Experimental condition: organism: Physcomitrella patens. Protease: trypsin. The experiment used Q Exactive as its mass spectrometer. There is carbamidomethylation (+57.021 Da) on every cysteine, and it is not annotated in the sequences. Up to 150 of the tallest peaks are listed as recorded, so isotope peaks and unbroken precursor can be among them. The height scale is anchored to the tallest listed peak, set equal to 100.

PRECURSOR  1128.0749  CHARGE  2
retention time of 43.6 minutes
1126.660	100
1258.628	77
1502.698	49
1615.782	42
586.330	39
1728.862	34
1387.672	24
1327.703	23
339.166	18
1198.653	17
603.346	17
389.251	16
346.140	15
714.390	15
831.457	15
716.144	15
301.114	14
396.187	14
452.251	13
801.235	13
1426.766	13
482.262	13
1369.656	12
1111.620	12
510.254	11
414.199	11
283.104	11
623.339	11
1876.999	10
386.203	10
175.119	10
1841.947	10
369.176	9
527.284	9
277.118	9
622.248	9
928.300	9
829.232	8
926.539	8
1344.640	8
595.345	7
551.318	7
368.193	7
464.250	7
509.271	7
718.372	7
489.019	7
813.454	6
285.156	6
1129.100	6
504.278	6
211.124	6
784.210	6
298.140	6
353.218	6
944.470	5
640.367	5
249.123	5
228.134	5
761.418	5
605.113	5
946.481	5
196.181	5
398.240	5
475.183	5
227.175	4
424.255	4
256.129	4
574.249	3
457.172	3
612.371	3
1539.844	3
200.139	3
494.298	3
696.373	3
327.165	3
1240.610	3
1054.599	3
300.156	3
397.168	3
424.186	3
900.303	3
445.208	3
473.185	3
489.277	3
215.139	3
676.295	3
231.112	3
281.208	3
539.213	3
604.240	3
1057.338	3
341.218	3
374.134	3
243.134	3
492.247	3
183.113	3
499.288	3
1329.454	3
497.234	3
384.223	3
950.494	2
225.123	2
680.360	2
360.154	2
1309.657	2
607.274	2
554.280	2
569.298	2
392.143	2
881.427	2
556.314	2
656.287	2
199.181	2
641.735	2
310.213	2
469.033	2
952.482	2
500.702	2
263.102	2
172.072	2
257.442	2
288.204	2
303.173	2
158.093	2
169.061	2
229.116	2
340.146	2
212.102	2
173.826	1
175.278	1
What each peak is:
175.119 y1 +R
288.204 y2 +L
389.251 y3 +T
504.278 y4 +D
603.346 y5 +V
718.372 y6 +D
831.457 y7 +L
946.481 y8 +D
1258.628 y11 +PTN
1387.672 y12 +E
1502.698 y13 +D
1615.782 y14 +L
1728.862 y15 +L
1841.947 y16 +L
301.114 b3 +EGN
414.199 b4 +L
527.284 b5 +L
640.367 b6 +L
1309.657 b12
158.093 y1-NH3
813.454 y7-H2O
1240.610 y11-H2O
1369.656 y12-H2O
169.061 b2-H2O
283.104 b3-H2O
396.187 b4-H2O
397.168 b4-NH3
509.271 b5-H2O
510.254 b5-NH3
623.339 b6-NH3
386.203 a4
499.288 a5
612.371 a6
172.072 int(GN)
199.181 int(LL-CO)
200.139 int(NL-CO)
215.139 int(TL)
227.175 int(LL)
228.134 int(NL)
229.116 int(LD)
285.156 int(GNL)
341.218 int(NLL)
398.240 int(GNLL)
656.287 int(PTNDLD)
Top candidate: EGNLLLLDEPTNDLDVDTLR
Certainty: 99%
Calculated monoisotopic mass: 2254.1329 Da | Mass error: +1.1 ppm | Matched intensity: 45% | Bond coverage: 15 of 19 | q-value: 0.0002